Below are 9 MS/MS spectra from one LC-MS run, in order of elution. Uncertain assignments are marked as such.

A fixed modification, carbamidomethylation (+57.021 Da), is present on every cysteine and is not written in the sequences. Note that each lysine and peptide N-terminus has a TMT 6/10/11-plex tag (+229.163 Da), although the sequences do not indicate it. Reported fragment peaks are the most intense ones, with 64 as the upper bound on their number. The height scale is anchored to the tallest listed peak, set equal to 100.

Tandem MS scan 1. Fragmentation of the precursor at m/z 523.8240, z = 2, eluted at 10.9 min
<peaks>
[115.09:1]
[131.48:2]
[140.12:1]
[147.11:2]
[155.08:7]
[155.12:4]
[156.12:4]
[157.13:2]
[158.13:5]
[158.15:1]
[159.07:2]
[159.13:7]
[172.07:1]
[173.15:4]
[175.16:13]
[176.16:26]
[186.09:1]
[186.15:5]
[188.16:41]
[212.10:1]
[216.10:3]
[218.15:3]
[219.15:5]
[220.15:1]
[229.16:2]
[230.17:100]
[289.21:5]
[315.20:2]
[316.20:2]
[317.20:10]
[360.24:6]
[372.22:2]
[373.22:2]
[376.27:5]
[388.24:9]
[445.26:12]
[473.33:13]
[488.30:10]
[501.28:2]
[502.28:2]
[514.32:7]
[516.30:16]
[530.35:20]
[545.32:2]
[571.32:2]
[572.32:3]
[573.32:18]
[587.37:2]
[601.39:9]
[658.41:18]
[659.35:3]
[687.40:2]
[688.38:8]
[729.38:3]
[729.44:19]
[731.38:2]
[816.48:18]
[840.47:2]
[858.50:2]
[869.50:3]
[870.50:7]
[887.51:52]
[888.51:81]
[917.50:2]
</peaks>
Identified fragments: intact tag 230.17 | y3 530.35 | y6 729.44 | b5 573.32 | y5 658.41 | b4 516.30 | y2 473.33 | b3 445.26 | a4 488.30 | b1 317.20 | b2 388.24 | y4 601.39 | precursor-H2O++ 514.32 | a2 360.24 | a1 289.21 | y1 376.27 | a5 545.32 | internal GAG 186.09
Possible peptides:
1. SAGAGPK picked at isotope +1	high

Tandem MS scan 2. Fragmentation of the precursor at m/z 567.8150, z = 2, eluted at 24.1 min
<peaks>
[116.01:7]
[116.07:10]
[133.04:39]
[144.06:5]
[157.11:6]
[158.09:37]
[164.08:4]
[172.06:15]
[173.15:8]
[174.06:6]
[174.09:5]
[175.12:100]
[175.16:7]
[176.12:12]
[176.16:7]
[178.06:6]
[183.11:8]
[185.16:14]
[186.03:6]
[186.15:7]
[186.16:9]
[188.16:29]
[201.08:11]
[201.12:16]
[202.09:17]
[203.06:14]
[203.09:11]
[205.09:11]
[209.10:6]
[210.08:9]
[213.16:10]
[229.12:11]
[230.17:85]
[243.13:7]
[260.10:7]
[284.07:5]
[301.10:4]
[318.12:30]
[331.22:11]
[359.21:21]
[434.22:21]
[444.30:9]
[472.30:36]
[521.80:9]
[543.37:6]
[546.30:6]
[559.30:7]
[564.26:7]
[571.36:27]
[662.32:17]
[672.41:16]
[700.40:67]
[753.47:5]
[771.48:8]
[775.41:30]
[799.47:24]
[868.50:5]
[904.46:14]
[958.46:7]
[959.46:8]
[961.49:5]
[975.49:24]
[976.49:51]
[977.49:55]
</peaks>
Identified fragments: y1 175.12 | intact tag 230.17 | b4 700.40 | imm. C(cam) 133.04 | y1-NH3 158.09 | b2 472.30 | y2-NH3 318.12 | y6 775.41 | b3 571.36 | b5 799.47 | y3 434.22 | b1 359.21 | y5 662.32 | a4 672.41 | a1 331.22 | a2 444.30 | a5 771.48 | y1-H2O 157.11 | a3 543.37
Possible peptides:
1. ELVEVCR picked at isotope +1	high

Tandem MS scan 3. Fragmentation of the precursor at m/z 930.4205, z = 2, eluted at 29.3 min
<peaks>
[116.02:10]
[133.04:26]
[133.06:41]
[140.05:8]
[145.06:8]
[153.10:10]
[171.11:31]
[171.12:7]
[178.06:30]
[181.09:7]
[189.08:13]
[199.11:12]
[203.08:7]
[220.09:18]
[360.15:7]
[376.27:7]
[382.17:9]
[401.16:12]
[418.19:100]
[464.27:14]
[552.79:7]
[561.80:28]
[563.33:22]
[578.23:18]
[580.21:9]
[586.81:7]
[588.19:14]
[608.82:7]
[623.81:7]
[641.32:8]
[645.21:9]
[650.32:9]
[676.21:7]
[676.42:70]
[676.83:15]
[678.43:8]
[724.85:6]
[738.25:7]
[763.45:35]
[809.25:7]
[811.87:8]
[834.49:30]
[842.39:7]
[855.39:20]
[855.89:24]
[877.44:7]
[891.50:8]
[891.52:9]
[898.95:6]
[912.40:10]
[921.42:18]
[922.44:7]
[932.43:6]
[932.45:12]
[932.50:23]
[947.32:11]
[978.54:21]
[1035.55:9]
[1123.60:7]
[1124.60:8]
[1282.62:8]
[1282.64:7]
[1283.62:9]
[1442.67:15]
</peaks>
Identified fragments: y4 418.19 | b4 676.42 | y1 133.06 | b5 763.45 | internal AV 171.11 | b6 834.49 | imm. C(cam) 133.04 | b3 563.33 | b8 978.54 | y5 578.23 | precursor-H2O++ 921.42 | y2 220.09 | b12 1442.67 | b2 464.27 | internal TS 189.08 | y4-NH3 401.16 | internal PT 199.11 | b7 891.52 | b9 1035.55 | internal GS 145.06 | y6 738.25 | b11 1282.64
Possible peptides:
1. YAVISAGSGSCCPTSN	high

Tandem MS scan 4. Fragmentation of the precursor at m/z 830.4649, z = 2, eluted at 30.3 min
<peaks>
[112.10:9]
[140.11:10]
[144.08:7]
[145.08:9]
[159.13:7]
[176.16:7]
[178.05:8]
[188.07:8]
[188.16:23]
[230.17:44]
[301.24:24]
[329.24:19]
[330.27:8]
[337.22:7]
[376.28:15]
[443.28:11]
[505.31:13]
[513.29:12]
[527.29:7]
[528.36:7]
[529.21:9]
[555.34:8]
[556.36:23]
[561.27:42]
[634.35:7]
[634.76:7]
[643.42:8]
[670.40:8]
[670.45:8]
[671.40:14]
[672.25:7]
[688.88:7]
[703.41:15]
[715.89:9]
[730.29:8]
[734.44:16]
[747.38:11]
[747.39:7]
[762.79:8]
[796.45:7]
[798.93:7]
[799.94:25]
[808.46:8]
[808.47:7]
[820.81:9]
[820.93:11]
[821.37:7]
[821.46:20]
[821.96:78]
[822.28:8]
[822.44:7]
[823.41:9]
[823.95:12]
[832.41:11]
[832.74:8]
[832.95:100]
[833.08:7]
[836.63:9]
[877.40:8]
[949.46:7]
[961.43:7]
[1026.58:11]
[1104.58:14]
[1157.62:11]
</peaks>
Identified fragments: precursor-NH3++ 821.96 | intact tag 230.17 | a1 301.24 | b3 556.36 | precursor-H2O++ 821.46 | b1 329.24 | y1 376.28 | y8 1104.58 | y2 505.31 | b2 443.28 | b8 1026.58 | b4 670.40 | a3 528.36 | y3 634.35
Possible peptides:
1. VNINGGLEEEK	high

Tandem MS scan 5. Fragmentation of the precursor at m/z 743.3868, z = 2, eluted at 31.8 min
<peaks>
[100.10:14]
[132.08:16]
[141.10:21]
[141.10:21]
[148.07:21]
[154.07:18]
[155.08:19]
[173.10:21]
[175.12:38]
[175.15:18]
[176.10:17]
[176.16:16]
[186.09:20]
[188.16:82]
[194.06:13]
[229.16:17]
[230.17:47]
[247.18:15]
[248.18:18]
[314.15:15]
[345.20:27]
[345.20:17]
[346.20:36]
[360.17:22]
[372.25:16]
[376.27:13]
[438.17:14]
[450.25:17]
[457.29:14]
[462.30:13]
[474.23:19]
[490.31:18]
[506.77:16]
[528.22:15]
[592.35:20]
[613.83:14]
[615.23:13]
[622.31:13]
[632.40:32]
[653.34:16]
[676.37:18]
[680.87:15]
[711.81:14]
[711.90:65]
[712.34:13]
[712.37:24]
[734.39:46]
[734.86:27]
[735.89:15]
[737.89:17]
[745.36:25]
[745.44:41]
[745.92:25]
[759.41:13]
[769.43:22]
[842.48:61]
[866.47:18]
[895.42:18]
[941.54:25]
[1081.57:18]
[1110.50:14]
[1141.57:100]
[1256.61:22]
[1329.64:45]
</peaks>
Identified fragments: y7 1141.57 | intact tag 230.17 | precursor-H2O++ 734.39 | b1 345.20 | precursor-NH3++ 734.86 | y3 592.35 | b2 474.23 | y6++ 506.77 | b7 1110.50 | y1 376.27
Possible peptides:
1. N[Deamidated]EFCLESK	fairly high

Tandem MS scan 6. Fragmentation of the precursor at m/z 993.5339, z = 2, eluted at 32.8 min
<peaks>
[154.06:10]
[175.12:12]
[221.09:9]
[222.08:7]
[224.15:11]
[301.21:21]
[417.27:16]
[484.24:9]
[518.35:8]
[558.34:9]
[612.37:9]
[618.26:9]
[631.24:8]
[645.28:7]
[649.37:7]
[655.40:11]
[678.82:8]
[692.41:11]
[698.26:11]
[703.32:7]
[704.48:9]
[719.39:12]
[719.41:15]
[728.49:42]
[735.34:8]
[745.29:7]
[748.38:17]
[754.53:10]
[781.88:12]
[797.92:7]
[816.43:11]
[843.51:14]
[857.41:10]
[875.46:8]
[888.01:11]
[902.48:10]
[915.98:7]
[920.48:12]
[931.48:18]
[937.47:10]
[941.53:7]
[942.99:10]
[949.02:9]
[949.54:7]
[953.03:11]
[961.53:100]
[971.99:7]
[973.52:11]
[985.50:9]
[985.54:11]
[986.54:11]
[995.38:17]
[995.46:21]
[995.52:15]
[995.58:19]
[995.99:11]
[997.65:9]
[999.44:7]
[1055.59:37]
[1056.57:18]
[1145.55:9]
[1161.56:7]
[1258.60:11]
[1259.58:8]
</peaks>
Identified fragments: y5 728.49 | y8 1055.59 | b1 301.21 | b7 931.48 | y6 843.51 | b5 719.39 | b5-CH4SO 655.40 | b10 1258.60 | y3 518.35 | y7-NH3 941.53
Possible peptides:
1. AVM[Oxidation]TAPDPDDPLAAK	medium

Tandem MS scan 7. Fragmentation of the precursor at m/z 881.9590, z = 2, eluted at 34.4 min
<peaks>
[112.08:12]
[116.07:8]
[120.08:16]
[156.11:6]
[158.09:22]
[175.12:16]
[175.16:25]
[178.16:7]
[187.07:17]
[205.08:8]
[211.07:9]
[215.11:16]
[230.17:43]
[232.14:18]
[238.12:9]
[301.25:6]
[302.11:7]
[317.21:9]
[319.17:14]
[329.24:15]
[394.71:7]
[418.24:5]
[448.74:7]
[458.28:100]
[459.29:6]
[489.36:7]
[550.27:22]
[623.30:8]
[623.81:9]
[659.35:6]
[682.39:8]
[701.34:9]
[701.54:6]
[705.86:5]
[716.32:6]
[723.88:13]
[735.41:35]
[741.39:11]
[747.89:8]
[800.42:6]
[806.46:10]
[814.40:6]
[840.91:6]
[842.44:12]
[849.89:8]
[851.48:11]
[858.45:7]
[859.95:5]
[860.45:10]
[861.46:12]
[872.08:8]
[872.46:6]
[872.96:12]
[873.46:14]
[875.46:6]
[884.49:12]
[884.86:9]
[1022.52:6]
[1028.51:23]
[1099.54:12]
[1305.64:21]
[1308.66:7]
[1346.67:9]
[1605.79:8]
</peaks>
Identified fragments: b2 458.28 | intact tag 230.17 | y7 735.41 | b8 1028.51 | y1-NH3 158.09 | y13 1305.64 | y2 232.14 | internal GE 187.07 | imm. F 120.08 | y2-NH3 215.11 | y1 175.12 | b1 329.24 | precursor-H2O++ iso1 873.46 | y3 319.17 | b9 1099.54 | b6 842.44 | precursor-H2O++ 872.96 | b5 741.39 | y10 1022.52 | a1 301.25 | y4 418.24
Possible peptides:
1. VEPGETADAFVVSGR	high

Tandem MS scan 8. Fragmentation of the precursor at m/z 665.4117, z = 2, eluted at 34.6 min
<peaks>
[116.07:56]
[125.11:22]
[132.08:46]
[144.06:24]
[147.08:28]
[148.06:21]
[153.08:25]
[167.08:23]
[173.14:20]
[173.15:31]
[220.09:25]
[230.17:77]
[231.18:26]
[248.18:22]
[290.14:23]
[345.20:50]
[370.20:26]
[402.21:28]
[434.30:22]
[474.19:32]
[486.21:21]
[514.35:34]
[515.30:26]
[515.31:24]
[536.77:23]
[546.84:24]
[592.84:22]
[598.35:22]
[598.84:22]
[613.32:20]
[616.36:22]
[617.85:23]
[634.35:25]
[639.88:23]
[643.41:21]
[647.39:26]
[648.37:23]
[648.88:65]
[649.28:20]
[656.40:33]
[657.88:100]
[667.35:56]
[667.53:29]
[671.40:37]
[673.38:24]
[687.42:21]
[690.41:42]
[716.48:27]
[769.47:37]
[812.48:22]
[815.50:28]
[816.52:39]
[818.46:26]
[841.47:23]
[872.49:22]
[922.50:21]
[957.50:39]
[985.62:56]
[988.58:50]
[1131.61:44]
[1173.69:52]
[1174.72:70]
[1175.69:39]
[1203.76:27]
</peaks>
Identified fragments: no assignments
Possible peptides: unidentified

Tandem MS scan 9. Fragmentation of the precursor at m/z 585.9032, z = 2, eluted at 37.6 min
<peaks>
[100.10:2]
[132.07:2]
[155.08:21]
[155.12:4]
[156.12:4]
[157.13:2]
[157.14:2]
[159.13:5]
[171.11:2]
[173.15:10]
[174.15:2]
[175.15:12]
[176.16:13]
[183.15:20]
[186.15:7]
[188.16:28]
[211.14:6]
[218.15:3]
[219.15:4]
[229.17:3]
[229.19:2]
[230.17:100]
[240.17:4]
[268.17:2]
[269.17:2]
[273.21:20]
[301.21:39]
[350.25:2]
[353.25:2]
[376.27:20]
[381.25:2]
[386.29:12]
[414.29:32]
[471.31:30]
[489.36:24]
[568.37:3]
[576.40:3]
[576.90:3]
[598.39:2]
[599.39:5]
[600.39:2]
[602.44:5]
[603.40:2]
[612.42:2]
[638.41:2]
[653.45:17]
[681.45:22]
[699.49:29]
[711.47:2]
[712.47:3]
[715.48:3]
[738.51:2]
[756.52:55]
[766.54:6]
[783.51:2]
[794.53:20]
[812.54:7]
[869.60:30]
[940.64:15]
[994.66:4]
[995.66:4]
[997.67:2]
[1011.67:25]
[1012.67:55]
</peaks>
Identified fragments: intact tag 230.17 | y5 756.52 | b1 301.21 | b2 414.29 | b3 471.31 | y6 869.60 | y4 699.49 | y2 489.36 | b5 681.45 | internal GP 155.08 | y1 376.27 | internal PI-CO 183.15 | a1 273.21 | b6 794.53 | a5 653.45 | a2 386.29 | a6 766.54 | internal PI 211.14 | y3 602.44 | b4 568.37 | precursor-H2O++ iso1 576.90 | precursor-H2O++ 576.40 | internal LGP 268.17 | internal LG 171.11 | y4++ 350.25 | internal LGPI 381.25
Possible peptides:
1. ALGPIIK picked at isotope +1	high

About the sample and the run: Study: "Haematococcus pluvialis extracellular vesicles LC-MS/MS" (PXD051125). Sample conditions: organism: Haematococcus pluvialis; material: extracellular vesicles from culture medium; treatment: high light (350 µmol/m2/s) and sodium acetate (45 mM) stress; extract: exosome protein extraction kit, tryptic peptides; method: TMT labelling, HPLC fractionation, LC-MS/MS. The digest was prepared with trypsin.